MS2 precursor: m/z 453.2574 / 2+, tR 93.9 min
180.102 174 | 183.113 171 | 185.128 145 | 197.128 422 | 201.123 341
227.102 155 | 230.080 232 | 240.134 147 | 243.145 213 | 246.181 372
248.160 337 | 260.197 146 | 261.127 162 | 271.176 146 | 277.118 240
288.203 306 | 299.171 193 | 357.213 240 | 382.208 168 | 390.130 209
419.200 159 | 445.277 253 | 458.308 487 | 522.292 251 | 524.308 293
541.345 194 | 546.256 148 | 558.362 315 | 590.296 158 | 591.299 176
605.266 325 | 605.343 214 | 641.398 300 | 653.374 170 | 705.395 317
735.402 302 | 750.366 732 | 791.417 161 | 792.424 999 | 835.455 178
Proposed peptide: SLM(ox)LANLK [90%]
Modifications: oxidation on M3; Calculated monoisotopic mass: 904.5052 Da; Precursor mass error: -5.5 ppm; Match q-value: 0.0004; Protein match: Alcohol dehydrogenase, zinc-containing (CT1275, Q8KCY2); Location: 158-165; Stretches of unproven order: S1-L2, A5-N6, L7-K8
Fragment assignments: b2-H2O (183.11); b2 (201.12); y2 (260.20); y3-NH3 (357.21); y4 (445.28); y5 (558.36); y6-CH4SO (641.40); y6 (705.40)

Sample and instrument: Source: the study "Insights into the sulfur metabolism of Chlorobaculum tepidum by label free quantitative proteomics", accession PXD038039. The sample under study is from Chlorobaculum tepidum TLS. Experimental condition: material: whole cell lysate; time: 40 hours post incubation. The protease used was trypsin. MS2 fragmentation method: HCD.